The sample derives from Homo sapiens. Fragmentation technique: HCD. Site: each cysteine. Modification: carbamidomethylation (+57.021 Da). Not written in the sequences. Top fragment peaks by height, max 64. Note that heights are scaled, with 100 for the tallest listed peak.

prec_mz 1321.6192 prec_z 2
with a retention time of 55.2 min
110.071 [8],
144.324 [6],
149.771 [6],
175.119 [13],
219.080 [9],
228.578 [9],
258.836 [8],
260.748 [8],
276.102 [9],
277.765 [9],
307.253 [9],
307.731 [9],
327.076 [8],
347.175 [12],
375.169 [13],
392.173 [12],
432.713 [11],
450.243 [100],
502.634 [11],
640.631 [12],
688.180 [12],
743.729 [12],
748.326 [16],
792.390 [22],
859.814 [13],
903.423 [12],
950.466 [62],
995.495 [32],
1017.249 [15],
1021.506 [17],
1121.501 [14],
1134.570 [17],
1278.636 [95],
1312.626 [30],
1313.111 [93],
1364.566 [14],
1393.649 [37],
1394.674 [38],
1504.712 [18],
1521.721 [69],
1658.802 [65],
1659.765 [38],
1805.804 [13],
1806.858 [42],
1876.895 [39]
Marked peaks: y1 = 175.119; y4 = 450.243; y8 = 792.390; y10 = 950.466; y11 = 1021.506; y12 = 1134.570; y14 = 1278.636; y15 = 1393.649; y16 = 1521.721; y17 = 1658.802; y18(2+) = 903.423; y19 = 1876.895; y20(2+) = 995.495; b2 = 219.080; b3 = 276.102; b4 = 375.169; b10 = 1121.501; y16-17 = 1504.712; b7-18 = 748.326; a4 = 347.175; precursor-18(2+) = 1312.626; precursor-17(2+) = 1313.111; H immonium = 110.071
Ranking:
#1 SMGVYDIAFHQDGSLAGTGGLDAFGR	0.99
Modified residues: none
Molecular formula: C115H172N32O38S
Monoisotopic mass: 2641.2231 Da
Matched intensity: 72%
Bond coverage: 16 of 25
Organism: Homo sapiens
Order taken from the database: S1-M2, Y5-D6, G13-S14, G17-T18, G19-D22, A23-G25